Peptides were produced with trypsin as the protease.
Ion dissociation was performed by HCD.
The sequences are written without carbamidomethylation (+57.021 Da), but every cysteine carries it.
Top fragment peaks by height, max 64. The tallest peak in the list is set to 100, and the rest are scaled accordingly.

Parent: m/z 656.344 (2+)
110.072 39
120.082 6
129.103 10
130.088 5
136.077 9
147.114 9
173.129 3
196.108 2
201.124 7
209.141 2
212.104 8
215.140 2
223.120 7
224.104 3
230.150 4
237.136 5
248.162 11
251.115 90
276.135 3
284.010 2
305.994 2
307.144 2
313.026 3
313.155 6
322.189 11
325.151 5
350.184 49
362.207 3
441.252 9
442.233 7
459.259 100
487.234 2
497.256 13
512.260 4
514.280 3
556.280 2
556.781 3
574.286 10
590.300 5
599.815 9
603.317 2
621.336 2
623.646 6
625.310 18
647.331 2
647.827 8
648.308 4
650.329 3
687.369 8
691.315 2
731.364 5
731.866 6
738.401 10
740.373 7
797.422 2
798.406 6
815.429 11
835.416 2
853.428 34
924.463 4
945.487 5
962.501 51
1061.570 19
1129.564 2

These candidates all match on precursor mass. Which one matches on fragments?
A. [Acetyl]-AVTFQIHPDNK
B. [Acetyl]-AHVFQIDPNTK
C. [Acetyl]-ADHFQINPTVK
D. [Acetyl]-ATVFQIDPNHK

Option B, [Acetyl]-AHVFQIDPNTK. The counts of b and y ions that match are 2 for A, 16 for B, 2 for C and 2 for D.

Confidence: 0.99
Identified fragments: 147.114 [y(1) +K]; 248.162 [y(2) +T]; 362.207 [y(3) +N]; 459.259 [y(4) +P]; 574.286 [y(5) +D]; 687.369 [y(6) +I]; 815.429 [y(7) +Q]; 962.501 [y(8) +F]; 1061.570 [y(9) +V]; 599.815 [y(10)++ +H]; 251.115 [b(2) +[Acetyl]-AH]; 350.184 [b(3) +V]; 497.256 [b(4) +F]; 625.310 [b(5) +Q]; 738.401 [b(6) +I]; 853.428 [b(7) +D]; 129.103 [y(1)-H2O]; 130.088 [y(1)-NH3]; 230.150 [y(2)-H2O]; 441.252 [y(4)-H2O]; 442.233 [y(4)-NH3]; 556.280 [y(5)-H2O]; 797.422 [y(7)-H2O]; 798.406 [y(7)-NH3]; 835.416 [b(7)-H2O]; 223.120 [a(2)]; 322.189 [a(3)]; 647.331 [parent-H2O++]; 647.827 [parent-NH3++]; 209.141 [internal HV-CO]; 212.104 [internal PN]; 237.136 [internal HV]; 276.135 [internal FQ]; 313.155 [internal PNT]; 110.072 [immonium H]; 120.082 [immonium F]